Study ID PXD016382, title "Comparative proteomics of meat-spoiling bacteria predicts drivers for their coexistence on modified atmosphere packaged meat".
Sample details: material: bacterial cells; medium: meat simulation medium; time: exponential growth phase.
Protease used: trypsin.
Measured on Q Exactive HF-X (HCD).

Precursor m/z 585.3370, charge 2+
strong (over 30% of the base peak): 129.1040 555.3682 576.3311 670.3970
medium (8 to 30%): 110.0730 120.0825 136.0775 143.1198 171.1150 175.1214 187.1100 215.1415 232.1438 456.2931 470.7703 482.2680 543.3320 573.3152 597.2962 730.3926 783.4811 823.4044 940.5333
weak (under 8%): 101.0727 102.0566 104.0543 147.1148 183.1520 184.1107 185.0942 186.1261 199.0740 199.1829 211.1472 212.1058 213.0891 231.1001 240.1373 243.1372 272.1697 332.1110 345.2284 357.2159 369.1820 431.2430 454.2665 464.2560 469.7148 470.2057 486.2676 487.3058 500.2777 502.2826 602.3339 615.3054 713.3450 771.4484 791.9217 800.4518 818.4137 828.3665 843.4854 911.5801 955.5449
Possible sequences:
* EEKLDPIIGR: 0.99
Formula: C51H88N14O17
Error: +12.2 ppm
Cleavages seen: 7 of 9
Identified fragments: 555.3682 [y5] | 576.3311 [precursor-H2O++] | 670.3970 [y6] | 783.4811 [y7] | 143.1198 [internal IG-CO] | 456.2931 [y8++] | 597.2962 [b5-H2O] | 482.2680 [b4-H2O] | 175.1214 [y1] | 232.1438 [y2] | 171.1150 [internal IG] | 615.3054 [b5] | 500.2777 [b4] | 369.1820 [b3-H2O] | 911.5801 [y8] | 345.2284 [y3] | 183.1520 [internal PI-CO] | 185.0942 [internal DP-CO] | 231.1001 [a2] | 102.0566 [a1] | 357.2159 [internal KLD] | 211.1472 [internal PI] | 213.0891 [internal DP]